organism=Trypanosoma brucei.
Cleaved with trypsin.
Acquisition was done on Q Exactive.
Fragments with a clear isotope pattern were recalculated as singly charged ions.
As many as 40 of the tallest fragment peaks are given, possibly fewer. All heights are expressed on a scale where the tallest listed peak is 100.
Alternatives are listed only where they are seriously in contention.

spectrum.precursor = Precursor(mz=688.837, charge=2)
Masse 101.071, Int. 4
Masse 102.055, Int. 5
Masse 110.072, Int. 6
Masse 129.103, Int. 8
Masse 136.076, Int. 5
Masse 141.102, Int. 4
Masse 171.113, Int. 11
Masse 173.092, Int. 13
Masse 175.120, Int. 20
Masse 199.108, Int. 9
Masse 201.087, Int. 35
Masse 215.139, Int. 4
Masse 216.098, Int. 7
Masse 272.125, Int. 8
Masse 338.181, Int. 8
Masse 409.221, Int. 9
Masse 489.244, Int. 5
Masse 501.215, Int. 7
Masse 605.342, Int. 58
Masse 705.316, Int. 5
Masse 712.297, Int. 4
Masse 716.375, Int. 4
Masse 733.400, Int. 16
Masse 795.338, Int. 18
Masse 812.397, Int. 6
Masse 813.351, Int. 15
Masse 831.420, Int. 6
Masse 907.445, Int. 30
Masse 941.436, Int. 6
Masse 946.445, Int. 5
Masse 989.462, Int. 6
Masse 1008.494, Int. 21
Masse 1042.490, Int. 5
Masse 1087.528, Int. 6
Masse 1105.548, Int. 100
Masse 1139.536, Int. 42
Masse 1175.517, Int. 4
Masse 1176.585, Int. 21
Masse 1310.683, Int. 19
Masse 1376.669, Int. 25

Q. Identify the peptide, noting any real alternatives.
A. AEAPTC[+71.0371]QPVAYR - 0.90

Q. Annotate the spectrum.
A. {"101.071": "Imm-Q", "102.055": "Imm-E", "136.076": "Imm-Y", "171.113": "int(VA)", "173.092": "a2", "175.120": "y1", "199.108": "int(PT)", "201.087": "b2", "272.125": "b3", "338.181": "y2", "409.221": "y3", "501.215": "int(PTC[+71.0371]Q)", "605.342": "y5", "716.375": "y6-NH3", "733.400": "y6", "907.445": "y7", "1008.494": "y8", "1087.528": "y9-H2O", "1105.548": "y9", "1176.585": "y10", "1376.669": "prec"}